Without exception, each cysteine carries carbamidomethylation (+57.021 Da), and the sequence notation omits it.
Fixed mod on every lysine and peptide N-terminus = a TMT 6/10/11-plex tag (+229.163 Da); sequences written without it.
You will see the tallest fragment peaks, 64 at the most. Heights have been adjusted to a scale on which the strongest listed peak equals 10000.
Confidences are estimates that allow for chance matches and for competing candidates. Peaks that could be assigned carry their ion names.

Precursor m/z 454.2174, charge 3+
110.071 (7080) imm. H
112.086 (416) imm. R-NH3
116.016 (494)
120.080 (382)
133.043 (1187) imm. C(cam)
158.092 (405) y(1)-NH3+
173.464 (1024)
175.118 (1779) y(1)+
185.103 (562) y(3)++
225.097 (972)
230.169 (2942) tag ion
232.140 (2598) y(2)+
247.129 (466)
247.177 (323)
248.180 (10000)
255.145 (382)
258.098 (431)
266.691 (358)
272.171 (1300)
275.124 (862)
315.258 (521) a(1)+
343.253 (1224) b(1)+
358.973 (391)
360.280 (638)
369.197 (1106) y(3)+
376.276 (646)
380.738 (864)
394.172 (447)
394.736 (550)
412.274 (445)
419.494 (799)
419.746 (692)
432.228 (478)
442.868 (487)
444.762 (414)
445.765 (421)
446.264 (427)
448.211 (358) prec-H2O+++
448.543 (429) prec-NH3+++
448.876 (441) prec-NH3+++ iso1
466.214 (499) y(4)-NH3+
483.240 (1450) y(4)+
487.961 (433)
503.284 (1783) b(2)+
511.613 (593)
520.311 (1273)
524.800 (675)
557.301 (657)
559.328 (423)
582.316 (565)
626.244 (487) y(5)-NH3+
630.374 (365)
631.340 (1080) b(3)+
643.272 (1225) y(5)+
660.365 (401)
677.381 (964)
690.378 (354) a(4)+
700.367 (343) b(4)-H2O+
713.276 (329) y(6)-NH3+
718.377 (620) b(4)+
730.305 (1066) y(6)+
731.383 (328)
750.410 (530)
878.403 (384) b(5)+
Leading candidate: ICQSCNHGR [0.99]
Modified residues: only the fixed ones | Formula: C50[13C]4H90N19[15N]O17S2 | Monoisotopic mass: 1359.6339 Da | Mass error: -2.6 ppm | Backbone bonds with an ion: 8 of 8 | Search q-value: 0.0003 | Source protein: Uncharacterized protein (CTHT_0034390, G0S669) | Protein's organism: Chaetomium thermophilum

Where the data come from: The sample comes from Thermochaetoides thermophila. Sample details: strain: CGMCC 3.17990; material: mycelium; medium: CCM medium; time: 3 days growth; temperature: 30, 50 and 55 °C mixed in one TMT set; fraction: 17. enzyme=trypsin. Spectra from Q Exactive Plus, fragmentation method HCD.